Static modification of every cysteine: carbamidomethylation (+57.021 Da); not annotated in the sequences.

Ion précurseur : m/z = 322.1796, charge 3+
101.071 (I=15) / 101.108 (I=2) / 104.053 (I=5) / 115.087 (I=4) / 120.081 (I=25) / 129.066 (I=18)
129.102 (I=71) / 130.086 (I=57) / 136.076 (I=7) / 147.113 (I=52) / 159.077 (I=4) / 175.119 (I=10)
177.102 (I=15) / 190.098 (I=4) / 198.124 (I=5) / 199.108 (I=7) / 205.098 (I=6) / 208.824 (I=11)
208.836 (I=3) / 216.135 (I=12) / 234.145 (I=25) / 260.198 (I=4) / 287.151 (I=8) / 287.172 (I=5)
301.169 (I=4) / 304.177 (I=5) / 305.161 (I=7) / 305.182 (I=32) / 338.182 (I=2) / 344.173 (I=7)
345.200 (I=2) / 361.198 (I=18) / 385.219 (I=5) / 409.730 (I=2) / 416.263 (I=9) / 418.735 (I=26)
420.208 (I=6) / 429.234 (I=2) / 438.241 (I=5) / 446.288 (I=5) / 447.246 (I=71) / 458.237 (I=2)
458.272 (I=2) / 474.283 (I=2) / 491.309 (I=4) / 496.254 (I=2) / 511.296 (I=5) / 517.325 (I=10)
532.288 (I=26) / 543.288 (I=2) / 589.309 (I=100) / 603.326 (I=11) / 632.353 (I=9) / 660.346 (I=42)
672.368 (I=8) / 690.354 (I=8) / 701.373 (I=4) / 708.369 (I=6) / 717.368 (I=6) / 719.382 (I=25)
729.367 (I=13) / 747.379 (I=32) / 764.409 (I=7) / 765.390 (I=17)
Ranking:
1. AGFRIDASK - 50%
2. AGFRLDASK - 50%
Assigned peaks under the best match:
* 147.113 = y(1)
* 234.145 = y(2)
* 305.182 = y(3)
* 420.208 = y(4)
* 345.200 = y(6)²⁺
* 418.735 = y(7)²⁺
* 447.246 = y(8)²⁺
* 129.066 = b(2)
* 660.346 = b(6)
* 129.102 = y(1)-H2O
* 130.086 = y(1)-NH3
* 216.135 = y(2)-H2O
* 287.172 = y(3)-H2O
* 672.368 = y(6)-NH3
* 409.730 = y(7)-H2O²⁺
* 438.241 = y(8)-H2O²⁺
* 101.071 = a(2)
* 632.353 = a(6)
* 159.077 = int AS
* 177.102 = int GF-CO
* 205.098 = int GF
* 304.177 = int FR
* 361.198 = int GFR
* 385.219 = int RID
* 474.283 = int GFRI
* 532.288 = int FRID
* 101.108 = imm. K
* 120.081 = imm. F

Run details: The sample under study is from Homo sapiens. Sample conditions: material: stimulated saliva; extract: LysC and trypsin digest; method: nano-LC C18 reversed phase, Q Exactive HF, top12 DDA HCD. The peptide ions were fragmented by HCD.